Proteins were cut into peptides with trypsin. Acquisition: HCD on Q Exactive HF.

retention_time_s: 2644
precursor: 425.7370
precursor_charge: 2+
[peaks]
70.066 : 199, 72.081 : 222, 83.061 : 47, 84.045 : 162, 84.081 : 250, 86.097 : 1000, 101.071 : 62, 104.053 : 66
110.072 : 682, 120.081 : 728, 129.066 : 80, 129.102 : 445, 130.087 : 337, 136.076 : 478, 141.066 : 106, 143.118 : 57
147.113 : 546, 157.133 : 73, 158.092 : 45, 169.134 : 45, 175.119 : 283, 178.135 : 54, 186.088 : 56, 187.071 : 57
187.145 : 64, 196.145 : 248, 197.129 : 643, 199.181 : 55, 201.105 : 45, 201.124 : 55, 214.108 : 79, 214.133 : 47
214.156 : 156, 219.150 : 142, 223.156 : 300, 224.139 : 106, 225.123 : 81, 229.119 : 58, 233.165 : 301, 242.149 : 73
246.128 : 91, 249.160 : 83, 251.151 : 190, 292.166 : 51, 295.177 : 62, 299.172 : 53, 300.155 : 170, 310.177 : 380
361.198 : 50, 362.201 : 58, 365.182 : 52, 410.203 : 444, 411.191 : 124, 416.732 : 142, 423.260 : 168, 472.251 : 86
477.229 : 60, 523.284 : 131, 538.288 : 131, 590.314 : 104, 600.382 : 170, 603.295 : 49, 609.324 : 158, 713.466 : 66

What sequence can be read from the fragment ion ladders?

Precursor at m/z 425.7370 and 2+, hence neutral mass 849.459 Da.

Series: y; read from: C-terminus; start: water plus a proton (19.018):
y1 147.113: +128.095 = K
y2 310.177: +163.064 = Y
y3 423.260: +113.083 = L/I
y4 538.288: +115.028 = D
y5 609.324: +71.036 = A
How far from the last y ion to MH+? 241.14 = possibly L/I + Q (order not shown)

From these steps alone: <241.14>ADLYK. Read L as L or I.

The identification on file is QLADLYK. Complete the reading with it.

QL accounts for the 241.14 gap (calc. 241.143).
Peptide mass: 849.460 Da (calculated).

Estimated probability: 99%
Assigned peaks: [(147.113, "y1"), (310.177, "y2"), (423.260, "y3"), (538.288, "y4"), (609.324, "y5"), (242.149, "b2"), (129.102, "y1-18"), (130.087, "y1-17"), (292.166, "y2-18"), (224.139, "b2-18"), (225.123, "b2-17"), (295.177, "b3-18"), (410.203, "b4-18"), (411.191, "b4-17"), (523.284, "b5-18"), (101.071, "a1"), (214.156, "a2"), (416.732, "parent-18(2+)"), (300.155, "internal LAD"), (84.045, "imm Q-17"), (84.081, "imm K-17"), (86.097, "imm L/I"), (136.076, "imm Y")]